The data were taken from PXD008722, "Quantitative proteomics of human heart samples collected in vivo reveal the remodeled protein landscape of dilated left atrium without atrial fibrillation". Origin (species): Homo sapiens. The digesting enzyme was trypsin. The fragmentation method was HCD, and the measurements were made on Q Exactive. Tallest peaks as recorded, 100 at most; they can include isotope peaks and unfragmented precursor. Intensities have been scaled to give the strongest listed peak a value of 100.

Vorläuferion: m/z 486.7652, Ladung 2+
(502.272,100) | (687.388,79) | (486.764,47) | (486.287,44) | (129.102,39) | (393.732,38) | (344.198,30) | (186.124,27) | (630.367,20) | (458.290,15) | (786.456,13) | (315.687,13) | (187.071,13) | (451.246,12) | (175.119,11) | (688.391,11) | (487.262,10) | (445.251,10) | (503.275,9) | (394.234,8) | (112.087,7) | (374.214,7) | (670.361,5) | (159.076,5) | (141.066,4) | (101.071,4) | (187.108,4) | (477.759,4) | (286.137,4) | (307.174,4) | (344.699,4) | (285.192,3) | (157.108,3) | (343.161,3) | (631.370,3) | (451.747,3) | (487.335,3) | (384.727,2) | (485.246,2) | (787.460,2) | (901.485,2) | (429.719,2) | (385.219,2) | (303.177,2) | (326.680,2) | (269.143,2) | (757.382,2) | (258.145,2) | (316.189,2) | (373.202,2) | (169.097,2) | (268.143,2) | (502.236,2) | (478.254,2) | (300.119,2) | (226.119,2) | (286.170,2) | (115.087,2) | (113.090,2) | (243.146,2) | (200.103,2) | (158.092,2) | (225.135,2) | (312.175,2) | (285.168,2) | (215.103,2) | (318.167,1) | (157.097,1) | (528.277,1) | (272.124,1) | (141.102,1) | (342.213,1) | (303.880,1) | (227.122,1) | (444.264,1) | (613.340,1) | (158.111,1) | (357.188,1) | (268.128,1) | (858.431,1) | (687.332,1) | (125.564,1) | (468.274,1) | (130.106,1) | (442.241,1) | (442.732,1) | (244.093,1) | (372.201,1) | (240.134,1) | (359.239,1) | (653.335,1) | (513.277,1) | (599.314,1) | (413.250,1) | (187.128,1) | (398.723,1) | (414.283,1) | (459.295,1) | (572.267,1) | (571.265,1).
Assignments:
- 502.272: y5
- 687.388: y7
- 486.764: precursor^2
- 129.102: int(VG-CO)
- 393.732: y8^2
- 344.198: y7^2
- 186.124: int(GK)
- 630.367: y6
- 786.456: y8
- 315.687: y6^2
- 187.071: b2
- 451.246: y9^2
- 175.119: y1
- 688.391: y7 13C
- 487.262: precursor^2 13C
- 445.251: y4
- 503.275: y5 13C
- 394.234: y8^2 13C
- 112.087: R-NH3 immonium
- 374.214: y3
- 159.076: a2
- 101.071: Q immonium
- 187.108: int(DV-CO)
- 477.759: precursor-H2O^2
- 286.137: b3
- 307.174: y6-NH3^2
- 344.699: y7^2 13C
- 285.192: int(VGK)
- 157.108: y1-H2O
- 343.161: b4
- 631.370: y6 13C
- 451.747: y9^2 13C
- 787.460: y8 13C
- 901.485: y9
- 385.219: y8-NH3^2
- 303.177: y2
- 258.145: a3
- 316.189: y6^2 13C
- 478.254: precursor-NH3^2
- 113.090: R-NH3 immonium 13C
- 243.146: int(GKG)
- 200.103: int(AQ)
- 158.092: y1-NH3
- 285.168: y2-H2O
- 215.103: int(DV)
- 157.097: int(VG)
- 528.277: b6
- 272.124: int(DVG)
- 342.213: int(VGKG)
- 613.340: y6-NH3
- 357.188: y3-NH3
- 268.128: b3-H2O
- 130.106: int(VG-CO) 13C
- 442.241: y9-H2O^2
- 442.732: y9-NH3^2
- 599.314: b7
- 187.128: int(GK) 13C
Proposed sequence: ADVGKGAAQR
Match confidence: 99%
Modifications: none; Molecular formula: C39H69N15O14; Error: +1.0 ppm; Bond coverage: 9 of 9; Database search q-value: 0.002; Taxon: Homo sapiens; Precursor neutral mass: 971.516 Da; Cleavage: one end was not made by the enzyme; Residues the ladder does not order: none